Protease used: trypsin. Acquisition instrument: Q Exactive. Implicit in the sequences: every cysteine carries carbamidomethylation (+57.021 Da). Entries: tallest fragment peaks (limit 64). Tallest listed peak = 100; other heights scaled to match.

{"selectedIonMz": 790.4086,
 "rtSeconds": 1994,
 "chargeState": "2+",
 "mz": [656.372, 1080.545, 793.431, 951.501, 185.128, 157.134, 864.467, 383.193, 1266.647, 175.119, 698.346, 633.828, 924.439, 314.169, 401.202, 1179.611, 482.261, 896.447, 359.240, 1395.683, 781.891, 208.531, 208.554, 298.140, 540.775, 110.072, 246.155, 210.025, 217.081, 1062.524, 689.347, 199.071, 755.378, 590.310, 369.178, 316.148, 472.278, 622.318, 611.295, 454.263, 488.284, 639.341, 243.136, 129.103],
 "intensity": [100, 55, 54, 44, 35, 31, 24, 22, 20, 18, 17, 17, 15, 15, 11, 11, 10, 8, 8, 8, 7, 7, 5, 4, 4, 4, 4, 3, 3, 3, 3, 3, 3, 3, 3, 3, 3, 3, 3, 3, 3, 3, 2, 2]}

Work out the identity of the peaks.
y1 = 175.119 | y2 = 246.155 | y3 = 359.240 | y4 = 488.284 | y6 = 656.372 | y7 = 793.431 | y8 = 864.467 | y9 = 951.501 | y10 = 1080.545 | y10²⁺ = 540.775 | y11 = 1179.611 | y11²⁺ = 590.310 | y12 = 1266.647 | y12²⁺ = 633.828 | y13 = 1395.683 | y13²⁺ = 698.346 | b2 = 185.128 | b3 = 314.169 | b4 = 401.202 | b9 = 924.439 | b12²⁺ = 611.295 | y6-NH3 = 639.341 | y10-H2O = 1062.524 | y13-H2O²⁺ = 689.347 | b4-H2O = 383.193 | b5-H2O = 482.261 | a2 = 157.134 | a9 = 896.447 | p-NH3²⁺ = 781.891 | int. ES-H2O = 199.071 | int. ES = 217.081 | int. PAE = 298.140 | int. ESV = 316.148 | Imm-H = 110.072

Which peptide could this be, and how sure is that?
ALESVESAHPAELAR - 99%

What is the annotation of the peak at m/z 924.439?
It is b9 at m/z 924.439: the first 9 residues (ALESVESAH), charge 1+.

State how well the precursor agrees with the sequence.
theoretical_mz=790.4074; error=+1.6 ppm.

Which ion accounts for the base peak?
m/z 656.372 is due to y6, that is, the last 6 residues (PAELAR), charge 1+.